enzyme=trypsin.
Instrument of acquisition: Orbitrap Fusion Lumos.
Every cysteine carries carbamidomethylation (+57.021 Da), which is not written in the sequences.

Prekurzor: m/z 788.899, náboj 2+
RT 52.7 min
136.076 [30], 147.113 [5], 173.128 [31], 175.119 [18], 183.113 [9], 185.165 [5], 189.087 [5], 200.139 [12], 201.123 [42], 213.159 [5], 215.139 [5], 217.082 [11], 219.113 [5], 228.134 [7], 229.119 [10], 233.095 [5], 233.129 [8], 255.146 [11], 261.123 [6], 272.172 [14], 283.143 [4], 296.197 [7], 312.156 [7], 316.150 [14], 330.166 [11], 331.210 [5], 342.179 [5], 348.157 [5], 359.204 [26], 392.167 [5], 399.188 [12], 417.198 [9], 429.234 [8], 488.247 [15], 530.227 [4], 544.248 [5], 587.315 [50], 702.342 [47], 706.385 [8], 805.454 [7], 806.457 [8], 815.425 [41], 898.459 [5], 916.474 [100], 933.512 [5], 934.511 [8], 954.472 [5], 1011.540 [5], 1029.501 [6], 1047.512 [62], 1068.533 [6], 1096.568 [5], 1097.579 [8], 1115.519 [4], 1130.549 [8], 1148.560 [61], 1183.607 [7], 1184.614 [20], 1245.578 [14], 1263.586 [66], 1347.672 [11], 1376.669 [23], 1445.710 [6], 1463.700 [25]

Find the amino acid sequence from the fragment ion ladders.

The uncharged mass of the precursor at m/z 788.899 (2+) is 1575.783 Da.

Series: y; read from: C-terminus; start: water plus a proton (19.018):
y1 175.119: +156.101 = R
y2 272.172: +97.053 = P
y3 359.204: +87.032 = S
y4 488.247: +129.043 = E
y5 587.315: +99.068 = V
y6 702.342: +115.027 = a gap consistent with D
y7 815.425: +113.083 = L/I
y8 916.474: +101.049 = T
y9 1047.512: +131.038 = M
y10 1148.560: +101.048 = T
y11 1263.586: +115.026 = a gap consistent with D
y12 1376.669: +113.083 = L/I
y13 1463.700: +87.031 = S
From the final y ion to the whole peptide (MH+): 113.09 = L/I

The b ions, taken from the N-terminus, build up from a proton (1.007):
b2 201.123: +200.116 = perhaps L/I + S, or T + V (order unknown)
b4 429.234: +228.111 = perhaps D + L/I, or E + V, or M + P (order unknown)

These singly charged ions give only part of the sequence: LSL[115.026 Da]TMTL[115.027 Da]VESPR. L stands for leucine or isoleucine, which have the same mass.

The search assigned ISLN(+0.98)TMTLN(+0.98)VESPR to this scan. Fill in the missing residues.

N(+0.98) weighs 115.027, for the gap of 115.026.
N(+0.98) weighs 115.027, for the gap of 115.027.
Total: 1575.781 Da calculated, 1575.783 Da from the precursor.

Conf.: 99%
Explained peaks: 175.119 (y1) | 272.172 (y2) | 359.204 (y3) | 488.247 (y4) | 587.315 (y5) | 702.342 (y6) | 815.425 (y7) | 916.474 (y8) | 1047.512 (y9) | 1148.560 (y10) | 1263.586 (y11) | 1376.669 (y12) | 1463.700 (y13) | 201.123 (b2) | 429.234 (b4) | 255.146 (y2-NH3) | 342.179 (y3-NH3) | 898.459 (y8-H2O) | 1029.501 (y9-H2O) | 1130.549 (y10-H2O) | 1245.578 (y11-H2O) | 183.113 (b2-H2O) | 296.197 (b3-H2O) | 173.128 (a2) | 189.087 (int. N(+0.98)T-CO) | 215.139 (int. TL) | 217.082 (int. N(+0.98)T) | 229.119 (int. LN(+0.98)) | 233.095 (int. TM) | 312.156 (int. LN(+0.98)T-H2O) | 316.150 (int. SLN(+0.98)) | 330.166 (int. LN(+0.98)T) | 417.198 (int. SLN(+0.98)T)